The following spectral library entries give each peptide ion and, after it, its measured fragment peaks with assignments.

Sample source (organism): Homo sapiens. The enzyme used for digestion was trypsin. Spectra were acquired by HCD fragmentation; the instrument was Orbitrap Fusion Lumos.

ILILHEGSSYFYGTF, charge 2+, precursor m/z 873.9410
mz[159.076] = 15 GT internal
mz[166.086] = 35 y1
mz[171.076] = 7
mz[178.240] = 27
mz[178.245] = 22
mz[199.180] = 14 a2
mz[221.092] = 11 YG internal
mz[227.175] = 17 b2
mz[249.123] = 20 y2-H2O
mz[267.134] = 33 y2
mz[283.144] = 12 YF-CO internal
mz[306.145] = 35 y3-H2O
mz[311.139] = 7 YF internal
mz[322.139] = 14 YGT internal
mz[324.155] = 7 y3
mz[340.259] = 13 b3
mz[469.208] = 22 y4-H2O
mz[543.303] = 8
mz[562.407] = 8 a5
mz[590.401] = 12 b5
mz[719.444] = 24 b6
mz[776.466] = 10 b7
mz[826.947] = 10
mz[863.497] = 14 b8
mz[914.507] = 8
mz[921.408] = 10
mz[932.519] = 21 b9-H2O
mz[950.528] = 14 b9
mz[1034.492] = 8
mz[1085.597] = 15 a10
mz[1095.582] = 59 b10-H2O
mz[1113.592] = 47 b10
mz[1147.576] = 9
mz[1232.666] = 19 a11
mz[1242.650] = 9 b11-H2O
mz[1254.574] = 7
mz[1260.660] = 100 b11
mz[1395.727] = 10 a12
mz[1423.722] = 29 b12
mz[1480.743] = 20 b13
Chance of being right: 99%